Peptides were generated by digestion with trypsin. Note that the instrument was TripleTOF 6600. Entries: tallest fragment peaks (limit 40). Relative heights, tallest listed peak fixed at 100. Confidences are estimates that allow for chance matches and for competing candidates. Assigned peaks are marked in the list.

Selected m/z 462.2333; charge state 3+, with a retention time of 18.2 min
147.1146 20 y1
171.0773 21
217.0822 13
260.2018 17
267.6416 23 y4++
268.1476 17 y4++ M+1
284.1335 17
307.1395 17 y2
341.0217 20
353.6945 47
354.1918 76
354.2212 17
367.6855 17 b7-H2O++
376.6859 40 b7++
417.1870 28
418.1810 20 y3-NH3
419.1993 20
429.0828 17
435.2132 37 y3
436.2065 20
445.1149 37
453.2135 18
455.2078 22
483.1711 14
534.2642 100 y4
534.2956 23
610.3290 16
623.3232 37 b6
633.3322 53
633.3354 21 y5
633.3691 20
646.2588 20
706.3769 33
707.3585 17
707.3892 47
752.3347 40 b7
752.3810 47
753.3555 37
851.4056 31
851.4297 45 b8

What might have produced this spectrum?
  SGVHELEVVQC(cam)K	confident, 99%

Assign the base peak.
At m/z 534.2642: y4, corresponding to the last 4 residues (VQCK), charge 1+.

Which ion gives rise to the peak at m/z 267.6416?
m/z 267.6416: y4++, the last 4 residues (VQCK), charge 2+.

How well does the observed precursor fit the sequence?
The computed m/z is 462.2345; the error is therefore -2.6 ppm.